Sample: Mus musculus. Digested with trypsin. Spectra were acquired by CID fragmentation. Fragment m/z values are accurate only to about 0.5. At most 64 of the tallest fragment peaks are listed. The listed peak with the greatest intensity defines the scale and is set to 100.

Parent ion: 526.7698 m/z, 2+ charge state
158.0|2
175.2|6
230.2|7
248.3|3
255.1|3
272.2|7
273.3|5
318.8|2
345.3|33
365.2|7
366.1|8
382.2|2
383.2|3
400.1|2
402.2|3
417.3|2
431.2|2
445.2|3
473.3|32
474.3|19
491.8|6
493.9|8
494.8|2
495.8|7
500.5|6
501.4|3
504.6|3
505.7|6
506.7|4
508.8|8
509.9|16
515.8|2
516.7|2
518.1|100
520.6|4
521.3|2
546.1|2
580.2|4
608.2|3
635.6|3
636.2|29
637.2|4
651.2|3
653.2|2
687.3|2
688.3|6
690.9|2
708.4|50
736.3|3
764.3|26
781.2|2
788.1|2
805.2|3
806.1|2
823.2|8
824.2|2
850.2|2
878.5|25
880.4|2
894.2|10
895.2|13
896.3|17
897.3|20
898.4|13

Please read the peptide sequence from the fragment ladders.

The precursor, m/z 526.7698 with charge state 2+, has neutral mass 1051.525 Da.

The y ladder begins at 19.018 (water plus a proton) and is read from the C-terminus:
y1 175.2: +156.2 = R
y3 417.3: +242.1 = a gap that fits E + L/I, or N + Q (order open)
y ion 708.4: +291.1 = a gap that fits C(+57.02) + M, or Q + Y (order open)
Delta mass, final y ion to intact peptide (MH+): 344.1 = D with the terminal +229.16

Stepping through the b ions from the N-terminus, beginning from a proton (1.007):
b1 345.3: +344.3 = D with the terminal +229.16
b2 402.2: +56.9 = G
b3 473.3: +71.1 = A
b4 636.2: +162.9 = Y
b5 764.3: +128.1 = Q
b6 878.5: +114.2 = N
MH+ less water exceeds the last b ion by 156.0, corresponding to R

With a calculated mass of 1051.525 Da, (tmt)-DGAYQNR is the matched peptide.

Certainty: 99%
Peak identities: [(175.2, "y1"), (417.3, "y3"), (708.4, "y6"), (345.3, "b1"), (402.2, "b2"), (473.3, "b3"), (636.2, "b4"), (764.3, "b5"), (878.5, "b6"), (272.2, "y2-NH3"), (445.2, "a3"), (518.1, "precursor-H2O^2+"), (637.2, "b4 iso1")]